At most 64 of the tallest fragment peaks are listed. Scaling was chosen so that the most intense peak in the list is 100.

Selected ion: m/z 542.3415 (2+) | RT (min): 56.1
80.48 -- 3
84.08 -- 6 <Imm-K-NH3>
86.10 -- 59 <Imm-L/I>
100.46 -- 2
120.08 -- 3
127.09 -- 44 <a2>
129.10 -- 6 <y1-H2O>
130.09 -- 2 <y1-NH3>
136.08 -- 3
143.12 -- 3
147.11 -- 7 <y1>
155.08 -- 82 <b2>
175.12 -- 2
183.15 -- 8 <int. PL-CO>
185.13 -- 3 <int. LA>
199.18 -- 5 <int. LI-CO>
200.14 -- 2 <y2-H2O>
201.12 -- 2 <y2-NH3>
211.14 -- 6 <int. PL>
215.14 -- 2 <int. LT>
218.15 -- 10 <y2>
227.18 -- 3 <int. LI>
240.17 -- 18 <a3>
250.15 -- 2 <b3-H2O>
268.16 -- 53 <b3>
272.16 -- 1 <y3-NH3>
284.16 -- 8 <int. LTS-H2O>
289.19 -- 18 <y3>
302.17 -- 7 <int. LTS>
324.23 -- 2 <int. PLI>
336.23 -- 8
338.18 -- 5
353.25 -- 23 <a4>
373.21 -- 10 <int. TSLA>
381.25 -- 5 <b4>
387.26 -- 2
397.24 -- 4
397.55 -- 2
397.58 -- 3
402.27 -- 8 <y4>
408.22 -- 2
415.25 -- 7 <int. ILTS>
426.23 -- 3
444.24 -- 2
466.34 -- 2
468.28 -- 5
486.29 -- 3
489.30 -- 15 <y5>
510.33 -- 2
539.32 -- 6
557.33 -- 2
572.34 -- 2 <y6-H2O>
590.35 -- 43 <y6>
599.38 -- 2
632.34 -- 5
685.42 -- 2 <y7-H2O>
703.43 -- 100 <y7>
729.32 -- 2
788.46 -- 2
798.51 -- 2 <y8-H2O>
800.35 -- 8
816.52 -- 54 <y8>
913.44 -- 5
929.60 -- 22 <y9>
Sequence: GPLILTSLAAK
Certainty: 99%
Modified residues: none; Calculated monoisotopic mass: 1082.6699 Da; Precursor mass error: -1.4 ppm; Matched intensity: 88%; Bonds covered: 9 of 10; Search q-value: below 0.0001; Measured neutral mass: 1082.668 Da

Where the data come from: The sample was taken from Schistosoma mansoni. Sample conditions: material: esophageal fragment of adult worm; time: adult, 45 days after mouse infection. Protein cleavage by trypsin. Run on Q Exactive HF.